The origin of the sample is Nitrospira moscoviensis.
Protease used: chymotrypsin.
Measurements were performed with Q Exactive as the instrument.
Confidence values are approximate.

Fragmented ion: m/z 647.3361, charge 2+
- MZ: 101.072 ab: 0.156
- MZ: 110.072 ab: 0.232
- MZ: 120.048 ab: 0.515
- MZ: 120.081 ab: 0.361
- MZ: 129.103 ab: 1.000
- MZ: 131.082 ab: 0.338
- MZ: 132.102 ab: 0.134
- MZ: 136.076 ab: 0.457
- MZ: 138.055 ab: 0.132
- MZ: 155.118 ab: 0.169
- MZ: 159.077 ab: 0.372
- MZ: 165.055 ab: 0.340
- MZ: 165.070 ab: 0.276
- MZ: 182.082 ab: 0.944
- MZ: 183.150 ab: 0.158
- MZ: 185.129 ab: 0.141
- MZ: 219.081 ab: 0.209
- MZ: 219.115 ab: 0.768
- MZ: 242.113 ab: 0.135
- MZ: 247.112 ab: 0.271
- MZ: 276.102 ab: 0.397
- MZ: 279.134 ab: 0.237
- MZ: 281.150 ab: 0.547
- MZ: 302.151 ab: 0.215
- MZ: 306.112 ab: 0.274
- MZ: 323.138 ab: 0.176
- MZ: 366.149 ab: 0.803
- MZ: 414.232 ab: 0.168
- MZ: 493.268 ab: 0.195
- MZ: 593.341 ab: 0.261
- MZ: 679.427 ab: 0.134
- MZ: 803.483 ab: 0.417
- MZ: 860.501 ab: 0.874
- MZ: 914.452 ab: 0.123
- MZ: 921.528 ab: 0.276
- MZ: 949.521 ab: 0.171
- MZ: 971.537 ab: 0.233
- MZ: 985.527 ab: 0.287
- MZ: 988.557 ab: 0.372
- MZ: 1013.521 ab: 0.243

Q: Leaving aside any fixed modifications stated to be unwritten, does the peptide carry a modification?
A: Yes. Reportable: oxidation on M3.

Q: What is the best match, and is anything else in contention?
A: SAM(ox)QGPIRGVVY
Match probability: 99%

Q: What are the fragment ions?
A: 182.08 [y1], 281.15 [y2], 593.34 [y5], 803.48 [y7], 860.50 [y8], 988.56 [y9], 159.08 [b2], 306.11 [b3], 914.45 [b9], 1013.52 [b10], 971.54 [y9-NH3], 242.11 [b3-CH4SO], 949.52 [b10-CH4SO], 131.08 [a2], 985.53 [a10], 219.08 [int AM(ox)], 276.10 [int M(ox)Q], 101.07 [Q immonium], 136.08 [Y immonium]